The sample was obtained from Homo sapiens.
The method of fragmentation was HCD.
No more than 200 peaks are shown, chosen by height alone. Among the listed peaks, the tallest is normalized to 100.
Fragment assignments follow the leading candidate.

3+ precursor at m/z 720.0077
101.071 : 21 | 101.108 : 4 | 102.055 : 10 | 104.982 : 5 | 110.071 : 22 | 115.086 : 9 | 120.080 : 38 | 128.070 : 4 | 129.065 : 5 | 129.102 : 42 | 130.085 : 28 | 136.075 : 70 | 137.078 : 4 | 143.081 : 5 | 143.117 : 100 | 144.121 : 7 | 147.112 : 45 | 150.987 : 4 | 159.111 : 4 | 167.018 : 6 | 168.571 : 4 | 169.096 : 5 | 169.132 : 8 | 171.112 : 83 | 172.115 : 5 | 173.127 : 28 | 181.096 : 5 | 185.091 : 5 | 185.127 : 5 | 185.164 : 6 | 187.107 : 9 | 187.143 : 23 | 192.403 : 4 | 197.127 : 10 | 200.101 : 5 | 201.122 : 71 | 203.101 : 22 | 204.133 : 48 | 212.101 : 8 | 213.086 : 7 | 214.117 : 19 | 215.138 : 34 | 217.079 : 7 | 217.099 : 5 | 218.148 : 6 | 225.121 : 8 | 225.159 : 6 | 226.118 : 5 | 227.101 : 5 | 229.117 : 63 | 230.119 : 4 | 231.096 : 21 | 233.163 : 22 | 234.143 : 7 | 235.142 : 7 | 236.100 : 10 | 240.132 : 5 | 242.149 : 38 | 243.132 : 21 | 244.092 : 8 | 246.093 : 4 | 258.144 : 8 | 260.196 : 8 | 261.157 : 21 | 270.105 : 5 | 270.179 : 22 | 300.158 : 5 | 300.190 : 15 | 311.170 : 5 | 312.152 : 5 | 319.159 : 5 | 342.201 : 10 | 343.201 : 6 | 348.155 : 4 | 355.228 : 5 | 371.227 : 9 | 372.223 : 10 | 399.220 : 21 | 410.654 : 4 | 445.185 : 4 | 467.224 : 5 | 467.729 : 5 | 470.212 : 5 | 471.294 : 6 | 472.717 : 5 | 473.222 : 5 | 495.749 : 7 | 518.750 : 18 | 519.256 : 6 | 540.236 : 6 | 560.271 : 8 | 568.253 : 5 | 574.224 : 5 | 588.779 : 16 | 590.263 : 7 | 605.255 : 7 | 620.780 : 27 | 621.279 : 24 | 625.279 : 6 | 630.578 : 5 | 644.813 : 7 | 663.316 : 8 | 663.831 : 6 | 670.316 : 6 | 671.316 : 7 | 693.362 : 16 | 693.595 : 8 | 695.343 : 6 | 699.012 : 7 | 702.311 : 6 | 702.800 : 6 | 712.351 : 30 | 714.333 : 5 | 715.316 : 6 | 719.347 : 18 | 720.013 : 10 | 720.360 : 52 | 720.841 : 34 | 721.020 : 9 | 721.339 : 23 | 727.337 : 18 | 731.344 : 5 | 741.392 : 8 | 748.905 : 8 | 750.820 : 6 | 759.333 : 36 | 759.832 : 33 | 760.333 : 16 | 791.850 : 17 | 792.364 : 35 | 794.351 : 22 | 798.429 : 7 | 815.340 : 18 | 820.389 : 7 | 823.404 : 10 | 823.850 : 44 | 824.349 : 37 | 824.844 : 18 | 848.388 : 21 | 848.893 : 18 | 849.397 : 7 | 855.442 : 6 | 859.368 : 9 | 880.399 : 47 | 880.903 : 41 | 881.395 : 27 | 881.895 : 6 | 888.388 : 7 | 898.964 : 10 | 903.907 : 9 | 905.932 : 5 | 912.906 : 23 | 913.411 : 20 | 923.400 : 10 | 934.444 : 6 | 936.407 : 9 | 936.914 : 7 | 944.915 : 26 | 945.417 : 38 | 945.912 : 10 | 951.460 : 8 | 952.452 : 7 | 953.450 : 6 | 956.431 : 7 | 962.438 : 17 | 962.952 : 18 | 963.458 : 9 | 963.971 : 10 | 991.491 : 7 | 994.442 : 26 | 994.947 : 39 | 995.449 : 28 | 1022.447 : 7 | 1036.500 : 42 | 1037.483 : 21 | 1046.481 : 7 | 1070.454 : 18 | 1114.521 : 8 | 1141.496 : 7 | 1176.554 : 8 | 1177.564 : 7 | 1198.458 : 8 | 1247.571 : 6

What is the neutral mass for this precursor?
2157.001 Da; that is (m/z − 1.00728) times 3.

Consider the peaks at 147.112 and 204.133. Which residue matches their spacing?
The gap comes to 57.021. The residue that fits is glycine (G), residue mass 57.021.

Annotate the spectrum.
* 102.055 = imm(E)
* 120.080 = imm(F)
* 129.102 = y1-H2O
* 130.085 = y1-NH3
* 136.075 = imm(Y)
* 137.078 = imm(Y) isotope
* 143.117 = a2
* 144.121 = a2 isotope
* 147.112 = y1
* 171.112 = b2
* 172.115 = b2 isotope
* 187.107 = y2-NH3
* 204.133 = y2
* 270.179 = b3
* 319.159 = y3
* 342.201 = int. VEL
* 371.227 = a4
* 399.220 = b4
* 518.750 = y9 2+
* 519.256 = y9 2+ isotope
* 588.779 = y11-CH4SO 2+
* 620.780 = y11 2+
* 621.279 = y11 2+ isotope
* 670.316 = y12-CH4SO 2+
* 702.311 = y12 2+
* 714.333 = precursor-NH3 3+
* 727.337 = y13-CH4SO 2+
* 750.820 = y13-NH3 2+
* 759.333 = y13 2+
* 759.832 = y13 2+ isotope
* 760.333 = y13 2+ 2nd isotope
* 791.850 = y14-CH4SO 2+
* 815.340 = y14-NH3 2+
* 823.850 = y14 2+
* 824.349 = y14 2+ isotope
* 824.844 = y14 2+ 2nd isotope
* 880.399 = y15 2+
* 880.903 = y15 2+ isotope
* 936.407 = y16-NH3 2+
* 936.914 = y16-NH3 2+ isotope
* 944.915 = y16 2+
* 945.417 = y16 2+ isotope
* 945.912 = y16 2+ 2nd isotope
* 994.442 = y17 2+
* 994.947 = y17 2+ isotope
* 995.449 = y17 2+ 2nd isotope
* 1036.500 = y9
* 1176.554 = y11-CH4SO
* 1177.564 = y11-CH4SO isotope

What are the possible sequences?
{"AVVELENYGM[Oxidation]PFSRTEDGK": "99%"}

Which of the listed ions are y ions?
y1, y2, y3, y9, y11, y12, y13, y14, y15, y16 and y17.

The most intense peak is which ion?
The peak at m/z 143.117 belongs to a2, i.e. the first 2 residues (AV), charge 1+, minus CO.

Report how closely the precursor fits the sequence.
-1.6 ppm, based on a calculated m/z of 720.0089.